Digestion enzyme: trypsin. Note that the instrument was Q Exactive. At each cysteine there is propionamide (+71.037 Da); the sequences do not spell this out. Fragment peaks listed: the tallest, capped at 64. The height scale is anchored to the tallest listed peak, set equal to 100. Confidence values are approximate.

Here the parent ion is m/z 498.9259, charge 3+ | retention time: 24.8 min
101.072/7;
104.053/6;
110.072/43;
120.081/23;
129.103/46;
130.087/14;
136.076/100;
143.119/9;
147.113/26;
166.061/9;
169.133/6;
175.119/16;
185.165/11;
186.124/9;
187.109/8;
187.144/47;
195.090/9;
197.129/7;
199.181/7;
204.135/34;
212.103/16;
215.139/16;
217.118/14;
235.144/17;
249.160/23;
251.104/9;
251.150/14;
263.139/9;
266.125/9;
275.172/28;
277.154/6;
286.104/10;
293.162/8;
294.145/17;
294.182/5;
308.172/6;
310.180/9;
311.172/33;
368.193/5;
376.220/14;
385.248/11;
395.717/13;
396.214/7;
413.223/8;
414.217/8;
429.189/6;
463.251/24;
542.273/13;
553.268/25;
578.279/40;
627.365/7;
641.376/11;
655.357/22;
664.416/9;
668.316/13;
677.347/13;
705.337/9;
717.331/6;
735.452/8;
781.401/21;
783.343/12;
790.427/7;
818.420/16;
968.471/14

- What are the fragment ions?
  y1 (147.113) | y2 (204.135) | y3 (275.172) | y4 (376.220) | y5 (463.251) | y6 (578.279) | y7 (677.347) | y10 (968.471) | y11^2 (553.268) | b2 (277.154) | b6 (655.357) | b7 (818.420) | y1-18 (129.103) | y1-17 (130.087) | y2-18 (186.124) | y2-17 (187.109) | a2 (249.160) | a6 (627.365) | a7 (790.427) | int. YV-28 (235.144) | int. IH (251.150) | int. YV (263.139) | int. HGA (266.125) | int. IHG (308.172) | int. YIH (414.217) | int. HGAY (429.189) | imm H (110.072) | imm Y (136.076)

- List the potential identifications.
  LYIHGAYVDSTAGK, 0.99

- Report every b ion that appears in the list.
  b2, b6 and b7.

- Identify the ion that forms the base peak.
  What appears at m/z 136.076 is imm Y, namely the immonium ion of tyrosine.